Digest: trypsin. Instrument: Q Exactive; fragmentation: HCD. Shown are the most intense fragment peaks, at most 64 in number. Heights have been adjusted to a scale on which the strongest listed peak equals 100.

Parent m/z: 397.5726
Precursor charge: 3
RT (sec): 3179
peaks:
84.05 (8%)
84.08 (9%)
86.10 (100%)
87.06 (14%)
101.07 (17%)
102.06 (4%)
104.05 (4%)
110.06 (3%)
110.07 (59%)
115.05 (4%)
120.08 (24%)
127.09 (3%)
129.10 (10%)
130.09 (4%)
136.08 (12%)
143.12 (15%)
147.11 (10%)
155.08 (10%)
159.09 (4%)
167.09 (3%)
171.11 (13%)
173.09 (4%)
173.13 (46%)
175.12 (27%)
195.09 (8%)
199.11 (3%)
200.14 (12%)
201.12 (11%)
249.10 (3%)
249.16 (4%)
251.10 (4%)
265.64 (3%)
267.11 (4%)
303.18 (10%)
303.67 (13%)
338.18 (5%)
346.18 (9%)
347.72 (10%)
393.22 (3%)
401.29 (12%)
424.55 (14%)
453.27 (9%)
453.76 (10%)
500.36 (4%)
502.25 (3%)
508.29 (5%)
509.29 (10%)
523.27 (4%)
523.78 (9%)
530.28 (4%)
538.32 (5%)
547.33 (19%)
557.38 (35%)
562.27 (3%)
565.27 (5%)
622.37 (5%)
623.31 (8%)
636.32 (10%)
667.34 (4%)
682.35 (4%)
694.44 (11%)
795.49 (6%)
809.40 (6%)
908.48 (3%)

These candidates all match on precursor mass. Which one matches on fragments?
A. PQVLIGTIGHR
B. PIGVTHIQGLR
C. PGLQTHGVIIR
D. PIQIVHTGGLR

Option C. Matches (b and y ions) = 2 for A, 3 for B, 9 for C and 2 for D.

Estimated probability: 99%
Assignments: [(84.05, "immonium Q-NH3"), (86.10, "immonium L/I"), (101.07, "immonium Q"), (110.07, "immonium H"), (127.09, "a2"), (143.12, "internal GL-CO"), (155.08, "b2"), (167.09, "internal HG-CO"), (171.11, "internal GL"), (175.12, "y1"), (195.09, "internal HG"), (346.18, "b7++"), (347.72, "y6++"), (401.29, "y3"), (453.27, "y8-H2O++"), (453.76, "y8-NH3++"), (500.36, "y4"), (538.32, "y10-H2O++"), (547.33, "y10++"), (557.38, "y5"), (694.44, "y6")]